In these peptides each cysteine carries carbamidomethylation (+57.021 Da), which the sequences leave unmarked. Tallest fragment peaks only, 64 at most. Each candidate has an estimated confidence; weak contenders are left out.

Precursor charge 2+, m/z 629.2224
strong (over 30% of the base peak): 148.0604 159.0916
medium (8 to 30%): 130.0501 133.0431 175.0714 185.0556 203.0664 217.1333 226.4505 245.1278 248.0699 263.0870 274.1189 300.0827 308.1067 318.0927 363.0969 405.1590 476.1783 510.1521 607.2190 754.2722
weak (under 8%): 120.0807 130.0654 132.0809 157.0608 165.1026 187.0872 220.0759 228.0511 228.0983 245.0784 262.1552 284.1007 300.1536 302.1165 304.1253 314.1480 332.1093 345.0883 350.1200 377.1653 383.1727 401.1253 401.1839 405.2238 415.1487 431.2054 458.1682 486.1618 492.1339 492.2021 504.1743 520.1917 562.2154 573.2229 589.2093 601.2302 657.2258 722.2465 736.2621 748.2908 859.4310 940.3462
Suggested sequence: DSDWPFCSDE
Certainty: 0.99
Other candidates: none found
Matched intensity: 84% | Backbone bonds with an ion: 8 of 9 | Protein match: Fibrinogen alpha chain (FGA, P02671) | Position in protein: 49-58 | Species: Homo sapiens | Peptide ends: one end was not made by the enzyme
Assigned peaks: imm W 159.0916 | y1 148.0604 | y6 754.2722 | PFC internal 405.1590 | b2 203.0664 | b3-18 300.0827 | PFCSD internal 607.2190 | b3 318.0927 | b2-18 185.0556 | y4 510.1521 | PF internal 245.1278 | y2 263.0870 | CSD internal 363.0969 | PF-28 internal 217.1333 | imm C(cam) 133.0431 | a2 175.0714 | CS internal 248.0699 | y1-18 130.0501 | a4 476.1783 | FC internal 308.1067 | DW-28 internal 274.1189 | imm F 120.0807 | b4 504.1743 | b5 601.2302 | y2-18 245.0784 | CS-28 internal 220.0759 | DW internal 302.1165 | y3 350.1200 | CSD-18 internal 345.0883 | y5 657.2258 | y4-18 492.1339 | y6-18 736.2621 | y3-18 332.1093 | b6 748.2908 | WPF internal 431.2054 | b4-18 486.1618 | y7 940.3462

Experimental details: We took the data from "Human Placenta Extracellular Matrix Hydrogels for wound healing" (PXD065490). The origin of the sample is Homo sapiens. Sample details: material: decellularized placental extracellular matrix. Proteins were cut into peptides with trypsin. Instrument = Orbitrap Exploris 480.